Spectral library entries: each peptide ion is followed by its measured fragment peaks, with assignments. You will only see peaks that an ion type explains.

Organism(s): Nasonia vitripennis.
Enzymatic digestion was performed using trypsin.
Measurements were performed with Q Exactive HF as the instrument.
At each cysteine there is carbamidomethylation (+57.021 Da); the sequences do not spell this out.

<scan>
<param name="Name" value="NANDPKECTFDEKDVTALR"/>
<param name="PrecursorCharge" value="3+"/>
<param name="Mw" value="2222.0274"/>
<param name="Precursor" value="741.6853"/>
<m_z>158.092 175.118 186.088 301.113 398.126 415.154 457.258 460.286 559.352 674.387 736.009 792.374 802.471 904.944 931.515 962.462 1019.475 1046.539</m_z>
<rel>43 48 35 8 10 12 11 9 21 46 27 7 9 100 22 8 11 19</rel>
<annotation>"a2" "y1" "b2" "int AND" "b4-NH3" "b4" "y8-H2O^2" "y4" "y5" "y6" "p-NH3^3" "y13^2" "y7" "y15^2" "y8" "y16^2" "y17^2" "y9"</annotation>
</scan>
Confidence: confident